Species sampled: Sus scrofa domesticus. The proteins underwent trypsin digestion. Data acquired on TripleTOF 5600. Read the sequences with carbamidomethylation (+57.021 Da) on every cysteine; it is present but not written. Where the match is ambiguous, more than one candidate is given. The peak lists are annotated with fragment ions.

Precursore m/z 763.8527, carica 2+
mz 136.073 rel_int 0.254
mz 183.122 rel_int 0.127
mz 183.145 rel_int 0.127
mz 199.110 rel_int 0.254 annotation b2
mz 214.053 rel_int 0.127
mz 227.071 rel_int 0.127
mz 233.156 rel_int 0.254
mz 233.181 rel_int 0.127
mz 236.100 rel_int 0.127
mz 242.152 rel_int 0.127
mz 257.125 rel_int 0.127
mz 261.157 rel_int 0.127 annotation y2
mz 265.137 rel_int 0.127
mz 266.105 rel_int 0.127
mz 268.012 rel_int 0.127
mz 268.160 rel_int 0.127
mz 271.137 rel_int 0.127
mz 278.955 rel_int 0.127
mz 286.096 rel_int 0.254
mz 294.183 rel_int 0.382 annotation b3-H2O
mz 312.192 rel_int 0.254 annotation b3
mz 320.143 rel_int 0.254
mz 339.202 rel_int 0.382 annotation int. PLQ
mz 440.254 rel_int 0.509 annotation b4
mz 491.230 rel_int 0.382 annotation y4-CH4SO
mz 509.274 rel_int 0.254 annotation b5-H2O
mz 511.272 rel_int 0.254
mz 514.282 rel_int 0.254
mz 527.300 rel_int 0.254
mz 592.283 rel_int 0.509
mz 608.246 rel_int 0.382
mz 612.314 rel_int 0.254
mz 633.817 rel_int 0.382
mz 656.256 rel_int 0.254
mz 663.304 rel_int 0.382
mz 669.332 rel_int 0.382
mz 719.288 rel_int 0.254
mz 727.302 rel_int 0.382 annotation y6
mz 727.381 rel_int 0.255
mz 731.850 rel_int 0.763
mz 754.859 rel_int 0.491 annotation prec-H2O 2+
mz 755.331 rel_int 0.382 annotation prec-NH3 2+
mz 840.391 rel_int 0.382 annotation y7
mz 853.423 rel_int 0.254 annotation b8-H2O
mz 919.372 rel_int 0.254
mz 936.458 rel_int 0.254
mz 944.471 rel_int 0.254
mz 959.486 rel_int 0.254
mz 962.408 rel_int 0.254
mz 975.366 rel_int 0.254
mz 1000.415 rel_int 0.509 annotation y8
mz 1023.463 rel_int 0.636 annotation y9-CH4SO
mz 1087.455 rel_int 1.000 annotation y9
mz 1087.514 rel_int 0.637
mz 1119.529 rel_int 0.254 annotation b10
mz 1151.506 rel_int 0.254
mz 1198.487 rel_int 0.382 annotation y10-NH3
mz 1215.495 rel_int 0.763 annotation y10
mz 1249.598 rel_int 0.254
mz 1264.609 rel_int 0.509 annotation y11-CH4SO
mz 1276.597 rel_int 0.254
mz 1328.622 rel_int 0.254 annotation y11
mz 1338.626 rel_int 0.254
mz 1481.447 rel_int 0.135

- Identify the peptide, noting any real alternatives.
  TPLQSCLATM[Oxidation]M[Oxidation]NK
Posterior probability: 0.99

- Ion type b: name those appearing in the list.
  b2, b3, b4 and b10.

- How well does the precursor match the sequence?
  The calculated m/z is 763.8542, so the error is -2.0 ppm.